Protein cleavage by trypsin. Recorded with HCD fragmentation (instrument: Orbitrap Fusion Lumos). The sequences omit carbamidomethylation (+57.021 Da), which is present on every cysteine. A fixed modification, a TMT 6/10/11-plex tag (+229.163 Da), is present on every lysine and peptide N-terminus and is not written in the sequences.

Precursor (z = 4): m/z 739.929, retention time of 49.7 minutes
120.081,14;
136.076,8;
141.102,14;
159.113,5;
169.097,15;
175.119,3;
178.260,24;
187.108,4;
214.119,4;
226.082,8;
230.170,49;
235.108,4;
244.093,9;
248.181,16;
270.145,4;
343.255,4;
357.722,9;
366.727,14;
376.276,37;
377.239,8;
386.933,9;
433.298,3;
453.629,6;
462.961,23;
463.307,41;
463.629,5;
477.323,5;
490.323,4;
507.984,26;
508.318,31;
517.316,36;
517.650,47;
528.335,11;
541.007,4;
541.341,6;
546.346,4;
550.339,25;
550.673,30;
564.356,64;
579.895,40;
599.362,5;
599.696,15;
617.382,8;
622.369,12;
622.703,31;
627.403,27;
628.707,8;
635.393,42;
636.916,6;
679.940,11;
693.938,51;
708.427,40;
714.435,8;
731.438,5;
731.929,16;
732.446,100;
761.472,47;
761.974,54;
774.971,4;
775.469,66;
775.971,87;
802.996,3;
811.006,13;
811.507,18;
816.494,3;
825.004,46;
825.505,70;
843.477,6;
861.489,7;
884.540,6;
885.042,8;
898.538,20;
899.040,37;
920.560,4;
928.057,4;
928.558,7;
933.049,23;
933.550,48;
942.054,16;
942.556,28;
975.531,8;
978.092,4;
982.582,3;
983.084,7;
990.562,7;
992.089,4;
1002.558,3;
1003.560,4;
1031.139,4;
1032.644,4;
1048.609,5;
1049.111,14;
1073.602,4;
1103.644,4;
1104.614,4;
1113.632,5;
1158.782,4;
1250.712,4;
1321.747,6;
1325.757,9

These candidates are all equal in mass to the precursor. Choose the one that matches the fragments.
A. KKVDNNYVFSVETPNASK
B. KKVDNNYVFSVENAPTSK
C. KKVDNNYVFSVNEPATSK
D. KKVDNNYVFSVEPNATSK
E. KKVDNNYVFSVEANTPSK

C, which is KKVDNNYVFSVNEPATSK. Looking at matched b and y ions, we get 16 for A, 19 for B, 22 for C, 19 for D and 16 for E.

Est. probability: 0.99
Peak assignments: 120.081: Imm-F, 136.076: Imm-Y, 141.102: int(PA-CO), 159.113: int(SV-CO), 169.097: int(PA), 187.108: int(SV), 214.119: int(VN), 226.082: int(NE-H2O), 230.170: tag ion, 235.108: int(FS), 244.093: int(NE), 270.145: int(PAT), 357.722: y5-H2O^2, 366.727: y5^2, 376.276: y1, 386.933: b4^3, 462.961: b6^3, 463.307: y2, 517.316: b7^3, 517.650: b7^3 M+1, 546.346: y3-H2O, 550.339: b8^3, 550.673: b8^3 M+1, 564.356: y3, 579.895: b4^2, 599.362: b9^3, 617.382: y4-H2O, 635.393: y4, 636.916: b5^2, 693.938: b6^2, 714.435: y5-H2O, 732.446: y5, 775.469: b7^2, 775.971: b7^2 M+1, 816.494: b8-NH3^2, 825.004: b8^2, 825.505: b8^2 M+1, 843.477: y6-H2O, 861.489: y6, 898.538: b9^2, 899.040: b9^2 M+1, 933.049: b10-H2O^2, 933.550: b10-H2O^2 M+1, 942.054: b10^2, 942.556: b10^2 M+1, 975.531: y7, 982.582: b11-H2O^2, 983.084: b11-NH3^2, 1048.609: b12^2, 1104.614: b13-NH3^2, 1158.782: b4